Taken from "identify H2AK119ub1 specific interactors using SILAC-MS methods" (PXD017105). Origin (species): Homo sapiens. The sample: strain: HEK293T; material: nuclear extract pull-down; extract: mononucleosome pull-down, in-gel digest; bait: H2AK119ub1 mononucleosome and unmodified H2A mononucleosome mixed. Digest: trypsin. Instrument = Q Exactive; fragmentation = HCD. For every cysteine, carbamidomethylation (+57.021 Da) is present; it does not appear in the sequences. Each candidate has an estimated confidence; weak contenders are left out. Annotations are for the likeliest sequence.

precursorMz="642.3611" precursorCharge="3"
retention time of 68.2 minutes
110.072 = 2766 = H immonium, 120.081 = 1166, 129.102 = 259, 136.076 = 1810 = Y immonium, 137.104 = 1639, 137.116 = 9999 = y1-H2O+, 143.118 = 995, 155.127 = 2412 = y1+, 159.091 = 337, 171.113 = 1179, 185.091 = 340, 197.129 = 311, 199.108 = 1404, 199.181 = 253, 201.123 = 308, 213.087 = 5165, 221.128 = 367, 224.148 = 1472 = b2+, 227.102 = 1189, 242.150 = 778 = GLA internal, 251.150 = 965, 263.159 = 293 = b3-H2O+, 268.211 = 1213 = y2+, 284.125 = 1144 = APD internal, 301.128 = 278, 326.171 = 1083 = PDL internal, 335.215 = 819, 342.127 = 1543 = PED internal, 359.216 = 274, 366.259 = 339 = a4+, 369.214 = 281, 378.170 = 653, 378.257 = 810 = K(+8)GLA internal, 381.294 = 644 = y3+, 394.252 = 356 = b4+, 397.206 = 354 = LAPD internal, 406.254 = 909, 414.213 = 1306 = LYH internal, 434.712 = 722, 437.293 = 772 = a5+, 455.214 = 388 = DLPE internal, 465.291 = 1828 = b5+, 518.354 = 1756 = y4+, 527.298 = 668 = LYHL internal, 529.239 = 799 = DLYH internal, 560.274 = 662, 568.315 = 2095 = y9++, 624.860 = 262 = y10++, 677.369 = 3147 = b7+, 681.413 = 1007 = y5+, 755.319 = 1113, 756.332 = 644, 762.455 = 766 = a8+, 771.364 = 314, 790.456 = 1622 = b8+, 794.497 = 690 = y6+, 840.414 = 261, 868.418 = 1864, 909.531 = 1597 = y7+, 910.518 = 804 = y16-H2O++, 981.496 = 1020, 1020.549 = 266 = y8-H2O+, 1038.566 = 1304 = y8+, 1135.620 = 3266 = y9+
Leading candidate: SK(+8)GLAPDLPEDLYHLIK(+8) - 0.99
Calculated monoisotopic mass: 1924.0641 Da
Cleavages seen: 13 of 16
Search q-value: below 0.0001
Protein match: Small ribosomal subunit protein uS15 (RPS13, P62277)
Organism: Homo sapiens